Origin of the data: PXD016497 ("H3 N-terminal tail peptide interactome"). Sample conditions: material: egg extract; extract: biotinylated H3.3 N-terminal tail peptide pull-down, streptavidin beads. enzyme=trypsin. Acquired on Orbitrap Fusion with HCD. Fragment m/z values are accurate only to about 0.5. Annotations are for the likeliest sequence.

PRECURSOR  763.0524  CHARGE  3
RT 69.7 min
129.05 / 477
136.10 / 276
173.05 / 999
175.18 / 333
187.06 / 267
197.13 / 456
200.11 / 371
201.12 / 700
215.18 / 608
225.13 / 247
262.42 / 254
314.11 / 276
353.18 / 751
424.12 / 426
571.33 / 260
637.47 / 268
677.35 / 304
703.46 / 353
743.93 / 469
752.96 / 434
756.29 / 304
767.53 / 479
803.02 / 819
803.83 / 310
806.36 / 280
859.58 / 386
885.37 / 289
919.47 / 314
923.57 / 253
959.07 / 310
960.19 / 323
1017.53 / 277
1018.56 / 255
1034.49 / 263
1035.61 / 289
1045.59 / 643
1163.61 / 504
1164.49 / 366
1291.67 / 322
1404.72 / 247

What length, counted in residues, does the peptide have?
It has 20 residues.

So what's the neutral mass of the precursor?
By the relation M = (m/z − 1.00728) × 3, M is 2286.135 Da.

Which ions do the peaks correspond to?
y(1) +R 175.18
y(6) 677.35
y(7) +E 806.36
y(8) +L 919.47
y(9) +D 1034.49
y(10) +E 1163.61
y(11) +Q 1291.67
y(12) +L 1404.72
y(13)++ +E 767.53
y(14)++ +A 803.02
y(15)++ +I 859.58
y(16)++ +Q 923.57
y(17)++ +A 959.07
y(9)-NH3 1017.53
y(11)-H2O++ 637.47
b(2)-H2O 225.13
a(2) 215.18
y(10) 13C 1164.49

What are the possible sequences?
ELQAQIAELQEDLESEKASR
Estimated confidence: 99%
Other candidates: n/a

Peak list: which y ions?
y1, y6, y7, y8, y9, y10, y11, y12, y13, y14, y15, y16 and y17.

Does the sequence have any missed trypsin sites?
n = 1; after K17.

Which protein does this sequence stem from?
Myosin, heavy chain 10, Non-muscle S homeolog isoform X1 (myh10.S, A0A1L8EN71), residues 1131 to 1150; number of other genes with the same peptide: 2.

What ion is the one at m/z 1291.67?
The annotation at m/z 1291.67 is y(11), which stands for the last 11 residues (QEDLESEKASR), charge 1+.